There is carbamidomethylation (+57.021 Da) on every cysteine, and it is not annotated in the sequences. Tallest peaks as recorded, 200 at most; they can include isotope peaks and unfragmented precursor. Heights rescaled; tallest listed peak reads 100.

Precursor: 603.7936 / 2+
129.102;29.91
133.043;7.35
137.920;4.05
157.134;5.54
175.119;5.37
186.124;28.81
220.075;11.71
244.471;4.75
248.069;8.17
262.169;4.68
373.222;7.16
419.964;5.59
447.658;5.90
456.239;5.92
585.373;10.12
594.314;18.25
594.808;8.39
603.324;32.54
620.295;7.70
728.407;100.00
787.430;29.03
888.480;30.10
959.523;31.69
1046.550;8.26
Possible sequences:
1. CSATSDVITPR, probability 99%
Modifications: only the fixed ones
Monoisotopic mass: 1205.5710 Da
Error: +1.3 ppm
Matched intensity: 36%
Backbone bonds with an ion: 7 of 10
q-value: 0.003
Taxon: Trichoplusia ni
Precursor neutral mass: 1205.573 Da
Annotated peaks: 959.523 (y9); 888.480 (y8); 787.430 (y7); 220.075 (a2); 585.373 (y5); 1046.550 (y10); 248.069 (b2); 133.043 (a1); 373.222 (y3); 175.119 (y1)

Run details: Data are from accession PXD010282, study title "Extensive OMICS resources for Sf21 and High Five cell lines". The study covers Spodoptera frugiperda and Trichoplusia ni. The sample: strain: High Five; material: cells; extract: tryptic peptides, high pH reversed-phase prefractionated; method: MaxQuant Andromeda peak list, HCD FTMS. enzyme=trypsin. Fragment m/z values are singly charged equivalents where a charge could be assigned, and as recorded otherwise.